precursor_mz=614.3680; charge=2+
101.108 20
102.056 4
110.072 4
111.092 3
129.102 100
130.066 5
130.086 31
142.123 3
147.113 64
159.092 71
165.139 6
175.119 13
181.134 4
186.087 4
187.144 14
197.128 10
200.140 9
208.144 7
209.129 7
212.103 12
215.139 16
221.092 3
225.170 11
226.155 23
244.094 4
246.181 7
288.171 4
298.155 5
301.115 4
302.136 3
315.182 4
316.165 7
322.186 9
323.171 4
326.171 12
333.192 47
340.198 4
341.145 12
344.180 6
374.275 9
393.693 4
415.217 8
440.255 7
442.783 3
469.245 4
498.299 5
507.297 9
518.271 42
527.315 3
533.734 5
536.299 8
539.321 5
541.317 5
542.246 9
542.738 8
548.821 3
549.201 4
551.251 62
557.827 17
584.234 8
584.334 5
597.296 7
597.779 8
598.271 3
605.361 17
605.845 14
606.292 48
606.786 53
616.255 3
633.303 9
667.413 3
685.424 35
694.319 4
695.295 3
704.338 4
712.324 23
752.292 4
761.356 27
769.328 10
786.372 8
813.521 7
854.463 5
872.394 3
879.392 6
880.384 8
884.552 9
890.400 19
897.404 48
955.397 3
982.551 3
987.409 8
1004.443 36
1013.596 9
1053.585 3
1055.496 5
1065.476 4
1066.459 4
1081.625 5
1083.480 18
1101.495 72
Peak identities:
147.113  y1 +K
246.181  y2 +V
374.275  y3 +K
685.424  y6 +PVD
813.521  y7 +K
884.552  y8 +A
442.783  y8^2
1013.596  y9 +E
507.297  y9^2
557.827  y10^2 +T
215.139  b2 +LT
344.180  b3 +E
415.217  b4 +A
854.463  b8
982.551  b9 +K
1081.625  b10 +V
541.317  b10^2
129.102  y1-H2O
130.086  y1-NH3
667.413  y6-H2O
498.299  y9-H2O^2
548.821  y10-H2O^2
197.128  b2-H2O
326.171  b3-H2O
187.144  a2
605.361  precursor-H2O^2
605.845  precursor-NH3^2
302.136  TEA internal
539.321  PVDKV internal
101.108  K immonium
102.056  E immonium
First choice: LTEAKPVDKVK
Estimated confidence: 0.99
Theoretical neutral mass: 1226.7234 Da
Matched intensity: 34%
Protein's organism: Homo sapiens
Order not fixed by the main ion series: P6-D8
Probable co-eluting peptide: KPNEGADGQWK (2+), giving b2 226.155, y2 333.192, b3 340.198, y4 518.271, b6 597.296, y5 633.303, y6 704.338, b7 712.324, y7 761.356, y8 890.400, b9 897.404, y9 1004.443, b10 1083.480, y10 1101.495

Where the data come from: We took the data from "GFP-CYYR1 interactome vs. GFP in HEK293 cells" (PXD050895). In terms of species, the sample is from Homo sapiens. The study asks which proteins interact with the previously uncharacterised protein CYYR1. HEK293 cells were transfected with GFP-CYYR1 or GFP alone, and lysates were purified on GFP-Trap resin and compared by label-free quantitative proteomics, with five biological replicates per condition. Sample conditions: strain: HEK293; material: cell lysate; extract: GFP-Trap affinity pull-down. Digestion of the proteins employed trypsin. For these measurements the instrument was Q Exactive HF-X and fragmentation was done by HCD.